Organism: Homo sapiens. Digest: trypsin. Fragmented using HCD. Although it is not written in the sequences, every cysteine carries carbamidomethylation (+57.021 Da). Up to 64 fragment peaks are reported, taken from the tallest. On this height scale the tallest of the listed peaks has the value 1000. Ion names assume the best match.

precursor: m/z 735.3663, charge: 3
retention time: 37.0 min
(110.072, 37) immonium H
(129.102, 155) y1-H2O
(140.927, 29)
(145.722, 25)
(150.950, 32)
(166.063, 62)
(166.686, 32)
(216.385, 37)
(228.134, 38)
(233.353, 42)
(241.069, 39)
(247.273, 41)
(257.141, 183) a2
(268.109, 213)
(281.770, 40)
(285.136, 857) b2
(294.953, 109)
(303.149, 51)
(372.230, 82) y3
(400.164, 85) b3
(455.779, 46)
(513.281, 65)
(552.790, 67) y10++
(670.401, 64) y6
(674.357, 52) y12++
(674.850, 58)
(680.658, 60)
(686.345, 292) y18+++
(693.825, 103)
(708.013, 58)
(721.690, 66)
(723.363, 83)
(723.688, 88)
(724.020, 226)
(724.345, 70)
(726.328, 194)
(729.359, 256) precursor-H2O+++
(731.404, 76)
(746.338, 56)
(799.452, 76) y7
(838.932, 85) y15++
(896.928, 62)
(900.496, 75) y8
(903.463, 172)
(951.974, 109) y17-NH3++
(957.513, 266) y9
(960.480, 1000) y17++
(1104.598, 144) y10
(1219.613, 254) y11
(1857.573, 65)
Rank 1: FHN(+0.98)QSELKDFGTEAARPQK - fair; alternatively FHNQ(+0.98)SELKDFGTEAARPQK - speculative
Positional isomers that this scan does not fully resolve.
From protein: Sclerostin (SOST, Q9BQB4)
Position in protein: 173-191
Organism: Homo sapiens
Neutral mass: 2203.077 Da